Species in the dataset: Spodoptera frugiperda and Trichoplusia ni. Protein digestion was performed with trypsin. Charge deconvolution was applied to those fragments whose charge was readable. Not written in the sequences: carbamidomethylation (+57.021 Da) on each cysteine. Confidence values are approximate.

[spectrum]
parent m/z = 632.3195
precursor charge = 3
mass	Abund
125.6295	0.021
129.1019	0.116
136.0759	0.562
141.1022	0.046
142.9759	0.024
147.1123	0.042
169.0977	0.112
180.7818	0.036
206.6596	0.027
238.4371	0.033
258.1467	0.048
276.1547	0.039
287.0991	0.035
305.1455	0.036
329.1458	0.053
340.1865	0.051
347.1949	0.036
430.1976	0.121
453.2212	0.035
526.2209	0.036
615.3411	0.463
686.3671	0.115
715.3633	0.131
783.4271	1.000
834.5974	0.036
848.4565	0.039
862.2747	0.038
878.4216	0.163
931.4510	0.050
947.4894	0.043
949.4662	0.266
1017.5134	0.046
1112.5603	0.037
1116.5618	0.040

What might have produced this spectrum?
SN[Deamidated]SKPSLYAYPAPLEEK (highly likely, 90%)

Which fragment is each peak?
783.43 [y7] | 136.08 [immonium Y] | 615.34 [y5] | 949.47 [b9] | 878.42 [b8] | 715.36 [b7] | 129.10 [y1-H2O] | 686.37 [y6] | 169.10 [int(PA)] | 340.19 [int(PLE)] | 931.45 [b9-H2O] | 258.15 [y2-H2O] | 1017.51 [y9] | 141.10 [int(PA-CO)] | 147.11 [y1] | 276.15 [y2]

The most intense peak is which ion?
m/z 783.4271 is assigned as y7, that is, the last 7 residues (PAPLEEK), charge 1+.